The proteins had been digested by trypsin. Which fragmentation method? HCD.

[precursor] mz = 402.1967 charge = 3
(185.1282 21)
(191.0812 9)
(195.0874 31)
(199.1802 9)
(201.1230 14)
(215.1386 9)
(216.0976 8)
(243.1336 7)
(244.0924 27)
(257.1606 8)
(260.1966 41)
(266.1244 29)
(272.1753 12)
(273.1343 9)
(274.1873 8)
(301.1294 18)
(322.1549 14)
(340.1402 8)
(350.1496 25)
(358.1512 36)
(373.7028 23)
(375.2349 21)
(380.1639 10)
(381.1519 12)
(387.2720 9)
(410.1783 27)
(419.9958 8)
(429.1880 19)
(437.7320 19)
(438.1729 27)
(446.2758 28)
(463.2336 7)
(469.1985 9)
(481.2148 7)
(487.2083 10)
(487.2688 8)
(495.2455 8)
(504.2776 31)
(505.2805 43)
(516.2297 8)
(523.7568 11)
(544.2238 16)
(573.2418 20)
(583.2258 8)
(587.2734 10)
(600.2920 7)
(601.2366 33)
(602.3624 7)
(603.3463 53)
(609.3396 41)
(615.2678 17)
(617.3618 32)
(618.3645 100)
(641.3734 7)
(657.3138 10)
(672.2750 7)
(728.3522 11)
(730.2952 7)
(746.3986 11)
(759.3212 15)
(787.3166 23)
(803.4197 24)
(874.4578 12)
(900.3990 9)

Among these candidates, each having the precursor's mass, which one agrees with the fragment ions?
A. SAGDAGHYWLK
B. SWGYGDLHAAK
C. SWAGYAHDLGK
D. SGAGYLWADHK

SAGDAGHYWLK, candidate A.

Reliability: near certain
Annotated peaks:
b3+ 216.0976
int AGD 244.0924
y2+ 260.1966
int AGH 266.1244
int GHY 358.1512
y5++ 373.7028
int DAGH 381.1519
int AGHY 429.1880
y7++ 437.7320
y3+ 446.2758
int YWL 463.2336
int HYW 487.2083
y8++ 495.2455
y9++ 523.7568
int HYWL 600.2920
y4+ 609.3396
y5+ 746.3986
y6+ 803.4197
y7+ 874.4578